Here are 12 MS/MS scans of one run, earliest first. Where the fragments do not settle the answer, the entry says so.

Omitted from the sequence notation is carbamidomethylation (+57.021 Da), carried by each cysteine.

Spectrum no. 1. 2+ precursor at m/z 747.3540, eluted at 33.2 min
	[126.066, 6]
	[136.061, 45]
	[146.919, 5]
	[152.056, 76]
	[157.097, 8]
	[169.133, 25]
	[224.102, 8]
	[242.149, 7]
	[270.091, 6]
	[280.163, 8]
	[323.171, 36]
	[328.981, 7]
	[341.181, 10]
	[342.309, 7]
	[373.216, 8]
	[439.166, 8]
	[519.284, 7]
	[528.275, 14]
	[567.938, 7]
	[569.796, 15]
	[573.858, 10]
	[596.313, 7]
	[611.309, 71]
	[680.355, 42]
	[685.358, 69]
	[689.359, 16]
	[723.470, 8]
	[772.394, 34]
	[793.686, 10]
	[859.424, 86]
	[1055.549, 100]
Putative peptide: VGTT[+79.9663]PVSSPSQTPR (0.95)
Mass error: +0.8 ppm; Species: Homo sapiens; Precursor neutral mass: 1492.693 Da; Residues the ladder does not order: V1-G2, T3-T4, P5-V6, P9-Q11, T12-R14
Marked peaks: y3 at 373.216, y6 at 685.358, y7 at 772.394, y8 at 859.424, y10 at 1055.549, y10 2+ at 528.275, b2 at 157.097, y11-H3PO4 2+ at 569.796, b4-H3PO4 at 341.181

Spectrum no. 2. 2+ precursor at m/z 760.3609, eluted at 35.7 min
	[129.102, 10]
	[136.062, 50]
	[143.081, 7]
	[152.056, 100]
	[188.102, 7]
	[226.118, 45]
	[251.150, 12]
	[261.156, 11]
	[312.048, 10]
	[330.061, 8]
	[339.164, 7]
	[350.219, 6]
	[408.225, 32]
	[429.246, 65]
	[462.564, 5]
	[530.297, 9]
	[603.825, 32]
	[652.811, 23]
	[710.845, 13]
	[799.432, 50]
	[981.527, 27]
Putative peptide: NTPQLS[+79.9663]PATTPANK (0.90)
Mass error: -0.5 ppm; Species: Homo sapiens; Precursor neutral mass: 1518.707 Da; Peptide ends: one end was not made by the enzyme; Residues the ladder does not order: N1-T2, P3-S6, P7-T9, P11-A12, N13-K14
Marked peaks: y2 at 261.156, y4 at 429.246, y5 at 530.297, y8 at 799.432, y12 2+ at 652.811, y1-H2O at 129.102, y12-H3PO4 2+ at 603.825, a2 at 188.102, internal PQ at 226.118

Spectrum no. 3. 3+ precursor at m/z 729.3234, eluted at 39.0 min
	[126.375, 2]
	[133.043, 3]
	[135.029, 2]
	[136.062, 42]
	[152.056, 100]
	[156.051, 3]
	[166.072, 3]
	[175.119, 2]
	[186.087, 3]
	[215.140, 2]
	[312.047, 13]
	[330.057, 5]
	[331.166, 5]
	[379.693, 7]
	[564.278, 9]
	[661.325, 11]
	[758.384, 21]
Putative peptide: LSM[+15.9949]SQGAVANANST[+79.9663]PPPYER (0.35) / LSM[+15.9949]SQGAVANANS[+79.9663]TPPPYER (0.15)
The site of the modification is ambiguous.
Precursor neutral mass: 2184.948 Da
Marked peaks (best match): y1 at 175.119, y4 at 564.278, y5 at 661.325, y5 2+ at 331.166, y6 at 758.384, y6 2+ at 379.693

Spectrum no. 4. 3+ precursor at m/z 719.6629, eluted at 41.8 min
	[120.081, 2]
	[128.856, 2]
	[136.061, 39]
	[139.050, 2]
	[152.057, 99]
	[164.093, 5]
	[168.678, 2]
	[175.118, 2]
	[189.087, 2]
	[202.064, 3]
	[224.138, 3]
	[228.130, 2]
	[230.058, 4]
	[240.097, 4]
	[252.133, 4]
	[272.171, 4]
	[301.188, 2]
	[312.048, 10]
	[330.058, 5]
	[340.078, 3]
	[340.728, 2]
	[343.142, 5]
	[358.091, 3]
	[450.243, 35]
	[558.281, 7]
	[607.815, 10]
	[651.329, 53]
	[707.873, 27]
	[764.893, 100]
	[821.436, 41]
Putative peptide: STS[+79.9663]CINLSVTDAGGSAQRPR (0.80) / S[+79.9663]TSCINLSVTDAGGSAQRPR (0.10) / ST[+79.9663]SCINLSVTDAGGSAQRPR (0.05)
The site of the modification is ambiguous.
Species: Homo sapiens; Precursor neutral mass: 2155.967 Da
Marked peaks (best match): y1 at 175.118, y2 at 272.171, y9 2+ at 450.243, y11 2+ at 558.281, y12 2+ at 607.815, y13 2+ at 651.329, y14 2+ at 707.873, y15 2+ at 764.893, y16 2+ at 821.436, b2 at 189.087

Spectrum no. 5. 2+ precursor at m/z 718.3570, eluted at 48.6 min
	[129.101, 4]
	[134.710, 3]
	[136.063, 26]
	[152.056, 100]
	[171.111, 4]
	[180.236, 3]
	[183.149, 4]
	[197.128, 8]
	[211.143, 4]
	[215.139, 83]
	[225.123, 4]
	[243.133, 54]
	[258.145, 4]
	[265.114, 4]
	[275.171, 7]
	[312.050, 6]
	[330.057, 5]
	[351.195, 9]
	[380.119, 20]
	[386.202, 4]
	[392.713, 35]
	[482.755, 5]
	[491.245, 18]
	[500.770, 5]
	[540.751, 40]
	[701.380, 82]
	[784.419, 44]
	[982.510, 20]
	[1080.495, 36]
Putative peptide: EILPTT[+79.9663]PISEQK (0.90)
Mass error: -0.9 ppm; Species: Homo sapiens; Precursor neutral mass: 1434.699 Da; Peptide ends: one end was not made by the enzyme; Residues the ladder does not order: E1-I2, P4-T6, P7-I8, S9-E10, Q11-K12
Marked peaks: y2 at 275.171, y4 at 491.245, y6 at 701.380, y6 2+ at 351.195, y9 at 1080.495, y9 2+ at 540.751, b2 at 243.133, y1-H2O at 129.101, y2-NH3 at 258.145, y3-H2O at 386.202, y7-H3PO4 at 784.419, y7-H3PO4 2+ at 392.713, y9-H3PO4 at 982.510, b2-H2O at 225.123, a2 at 215.139, internal LP-CO at 183.149, internal LP at 211.143, internal PTT[+79.9663] at 380.119

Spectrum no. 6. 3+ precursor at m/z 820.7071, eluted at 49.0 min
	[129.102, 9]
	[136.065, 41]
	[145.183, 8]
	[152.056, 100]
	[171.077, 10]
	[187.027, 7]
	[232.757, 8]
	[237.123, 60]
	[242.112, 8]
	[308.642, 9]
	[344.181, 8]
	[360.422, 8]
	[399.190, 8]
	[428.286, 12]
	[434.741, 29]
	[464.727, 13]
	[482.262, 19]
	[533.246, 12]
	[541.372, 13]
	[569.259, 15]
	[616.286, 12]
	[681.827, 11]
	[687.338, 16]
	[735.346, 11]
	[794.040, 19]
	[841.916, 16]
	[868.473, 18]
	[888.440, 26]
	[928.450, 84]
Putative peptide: TS[+79.9663]SESIYSRPGSSIPGSPGHTIY (0.30) / T[+79.9663]SSESIYSRPGSSIPGSPGHTIY (0.10) / TSS[+79.9663]ESIYSRPGSSIPGSPGHTIY (0.10) / TSSES[+79.9663]IYSRPGSSIPGSPGHTIY (0.10)
The site of the modification is ambiguous.
Precursor neutral mass: 2459.099 Da
Marked peaks (best match): y6 at 687.338, y6 2+ at 344.181, y9 at 928.450, y9 2+ at 464.727, y17 2+ at 888.440, b2-H3PO4 at 171.077, internal PGS at 242.112, internal PGSPGH at 533.246

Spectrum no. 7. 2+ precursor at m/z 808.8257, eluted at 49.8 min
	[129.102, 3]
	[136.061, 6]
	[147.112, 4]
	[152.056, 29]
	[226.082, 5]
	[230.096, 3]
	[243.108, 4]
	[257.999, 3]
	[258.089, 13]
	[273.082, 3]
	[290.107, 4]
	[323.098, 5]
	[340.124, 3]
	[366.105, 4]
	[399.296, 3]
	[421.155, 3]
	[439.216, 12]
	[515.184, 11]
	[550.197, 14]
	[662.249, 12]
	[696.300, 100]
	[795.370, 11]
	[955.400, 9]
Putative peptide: [+43.0058]-DNQNFCVPCYEK (0.85)
Mass error: -1.7 ppm; Species: Homo sapiens; Precursor neutral mass: 1615.637 Da; Residues the ladder does not order: D1-N2, Q3-N4, P8-C9, Y10-E11
Marked peaks: y1 at 147.112, y3 at 439.216, y5 at 696.300, y6 at 795.370, y7 at 955.400, b2 at 273.082, b4 at 515.184, b5 at 662.249, y1-H2O at 129.102, internal PC-CO at 230.096, internal NQ at 243.108, internal PC at 258.089, internal PCY at 421.155, internal PCYE at 550.197

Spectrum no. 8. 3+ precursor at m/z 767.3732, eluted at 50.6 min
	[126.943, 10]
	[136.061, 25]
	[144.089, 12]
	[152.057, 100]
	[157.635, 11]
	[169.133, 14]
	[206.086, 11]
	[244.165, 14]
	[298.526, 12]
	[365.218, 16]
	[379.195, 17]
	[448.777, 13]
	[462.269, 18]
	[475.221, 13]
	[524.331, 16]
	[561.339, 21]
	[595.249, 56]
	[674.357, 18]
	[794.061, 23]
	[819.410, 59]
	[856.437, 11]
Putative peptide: VPPAPVPCPPPSPGPSAVPSS[+79.9663]PK with an M+1 precursor (0.70) / VPPAPVPCPPPSPGPSAVPS[+79.9663]SPK with an M+1 precursor (0.10)
The site of the modification is ambiguous.
Species: Homo sapiens; Precursor neutral mass: 2299.098 Da (M+1 peak)
Marked peaks (best match): y2 at 244.165, y3 2+ at 206.086, y5 at 595.249, y9 2+ at 475.221, b4 at 365.218, b5 at 462.269, b6 at 561.339, a2 at 169.133, internal PPPS at 379.195

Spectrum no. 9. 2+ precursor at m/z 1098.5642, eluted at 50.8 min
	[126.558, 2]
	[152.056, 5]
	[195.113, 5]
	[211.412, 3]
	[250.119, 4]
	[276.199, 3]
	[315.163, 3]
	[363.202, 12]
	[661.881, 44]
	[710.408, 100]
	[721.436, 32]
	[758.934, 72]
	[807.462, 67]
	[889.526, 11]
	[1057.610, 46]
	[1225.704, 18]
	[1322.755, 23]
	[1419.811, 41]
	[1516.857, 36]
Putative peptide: SLNS[+79.9663]TPPPPPAPAPAPPPALAR (0.45) / SLNST[+79.9663]PPPPPAPAPAPPPALAR (0.40)
The site of the modification is ambiguous.
Species: Homo sapiens; Precursor neutral mass: 2195.114 Da
Marked peaks (best match): y7 at 721.436, y9 at 889.526, y11 at 1057.610, y13 at 1225.704, y14 at 1322.755, y14 2+ at 661.881, y15 at 1419.811, y15 2+ at 710.408, y16 at 1516.857, y16 2+ at 758.934, y17 2+ at 807.462, b3 at 315.163, internal PP at 195.113, internal PPPA at 363.202

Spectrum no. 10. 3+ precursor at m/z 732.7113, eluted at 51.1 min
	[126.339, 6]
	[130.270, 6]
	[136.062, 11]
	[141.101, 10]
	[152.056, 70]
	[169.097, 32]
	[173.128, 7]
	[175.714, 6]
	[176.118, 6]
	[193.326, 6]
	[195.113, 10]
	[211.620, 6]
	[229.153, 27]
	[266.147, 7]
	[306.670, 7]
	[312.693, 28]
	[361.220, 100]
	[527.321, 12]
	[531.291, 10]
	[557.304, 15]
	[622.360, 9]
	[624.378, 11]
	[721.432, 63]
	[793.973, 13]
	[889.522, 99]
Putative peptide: SLNST[+79.9663]PPPPPAPAPAPPPALAR (0.25) / S[+79.9663]LNSTPPPPPAPAPAPPPALAR (0.20) / SLNS[+79.9663]TPPPPPAPAPAPPPALAR (0.15)
The site of the modification is ambiguous.
Precursor neutral mass: 2195.112 Da
Marked peaks (best match): y5 at 527.321, y6 at 624.378, y6 2+ at 312.693, y7 at 721.432, y7 2+ at 361.220, y9 at 889.522, a2 at 173.128, internal PA-CO at 141.101, internal PA at 169.097, internal PP at 195.113, internal PPA at 266.147, internal PPPAPA at 531.291, internal PPPPPA at 557.304

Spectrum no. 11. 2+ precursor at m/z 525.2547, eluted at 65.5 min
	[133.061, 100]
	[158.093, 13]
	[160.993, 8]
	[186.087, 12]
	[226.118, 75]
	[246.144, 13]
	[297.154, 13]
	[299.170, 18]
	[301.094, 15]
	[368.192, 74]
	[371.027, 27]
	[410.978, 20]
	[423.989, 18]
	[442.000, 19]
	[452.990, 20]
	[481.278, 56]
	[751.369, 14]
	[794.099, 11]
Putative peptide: NAIS[+79.9663]LPQLN (0.99)
Mass error: -0.6 ppm; Species: Homo sapiens; Precursor neutral mass: 1048.495 Da; Peptide ends: one end was not made by the enzyme; Residues the ladder does not order: N1-A2, S4-Q7
Marked peaks: y1 at 133.061, y2 at 246.144, b2 at 186.087, b3 at 299.170, b4-H3PO4 at 368.192, b5-H3PO4 at 481.278, a2 at 158.093, internal PQ at 226.118

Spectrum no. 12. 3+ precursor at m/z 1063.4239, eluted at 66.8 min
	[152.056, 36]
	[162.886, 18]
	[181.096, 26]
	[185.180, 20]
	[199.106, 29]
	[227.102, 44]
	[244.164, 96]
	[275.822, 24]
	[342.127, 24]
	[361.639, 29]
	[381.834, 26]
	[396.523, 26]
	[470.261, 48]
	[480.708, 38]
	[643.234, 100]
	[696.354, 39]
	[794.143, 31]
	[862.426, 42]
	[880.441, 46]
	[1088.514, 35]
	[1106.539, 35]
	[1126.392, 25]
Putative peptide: GMPTFPWDEDPEEDGS[+79.9663]PDPEPSPEPEPK (0.35) / GMPTFPWDEDPEEDGSPDPEPS[+79.9663]PEPEPK (0.15) / GMPT[+79.9663]FPWDEDPEEDGSPDPEPSPEPEPK (0.05)
The site of the modification is ambiguous.
Precursor neutral mass: 3187.250 Da
Marked peaks (best match): y2 at 244.164, y4 at 470.261, y6 at 696.354, y8 at 880.441, y10 at 1106.539, y8-H2O at 862.426, y10-H2O at 1088.514, internal PT-H2O at 181.096, internal PT at 199.106, internal PE at 227.102, internal EDP at 342.127, internal PWDED at 643.234

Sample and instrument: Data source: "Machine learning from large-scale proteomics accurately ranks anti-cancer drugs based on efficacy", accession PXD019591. The biological material was derived from Homo sapiens. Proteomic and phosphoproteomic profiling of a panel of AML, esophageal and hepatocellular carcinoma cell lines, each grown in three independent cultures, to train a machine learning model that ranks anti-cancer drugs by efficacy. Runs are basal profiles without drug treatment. Sample conditions: material: cancer cell line. Digested with trypsin. MS/MS acquired on Q Exactive Plus.